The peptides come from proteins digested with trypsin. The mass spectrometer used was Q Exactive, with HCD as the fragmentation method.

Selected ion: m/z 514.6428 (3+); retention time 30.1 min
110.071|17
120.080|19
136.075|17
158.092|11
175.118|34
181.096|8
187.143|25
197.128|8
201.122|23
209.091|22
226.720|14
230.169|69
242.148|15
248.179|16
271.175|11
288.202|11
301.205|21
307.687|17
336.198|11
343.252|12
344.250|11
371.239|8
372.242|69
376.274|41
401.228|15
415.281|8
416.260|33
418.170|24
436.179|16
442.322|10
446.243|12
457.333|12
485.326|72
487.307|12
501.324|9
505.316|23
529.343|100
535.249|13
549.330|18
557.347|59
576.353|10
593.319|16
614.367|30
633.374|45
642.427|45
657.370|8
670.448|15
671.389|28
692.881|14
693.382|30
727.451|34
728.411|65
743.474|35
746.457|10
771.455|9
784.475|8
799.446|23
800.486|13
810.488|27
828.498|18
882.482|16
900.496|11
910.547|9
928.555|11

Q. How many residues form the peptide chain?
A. The peptide is 13 residues long.

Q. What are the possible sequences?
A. (tmt)-AAIEGGATIIQLR [99%]

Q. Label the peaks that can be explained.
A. y1-NH3 at 158.092; y1 at 175.118; whole tag at 230.169; int. IQ at 242.148; y2-NH3 at 271.175; y2 at 288.202; b1 at 301.205; a2 at 344.250; b2 at 372.242; y3 at 416.260; a3 at 457.333; b3 at 485.326; y4 at 529.343; b4 at 614.367; y5 at 642.427; b5 at 671.389; b6 at 728.411; y6 at 743.474; precursor^2 at 771.455; b7 at 799.446; b8-H2O at 882.482; b8 at 900.496; y9-H2O at 910.547; y9 at 928.555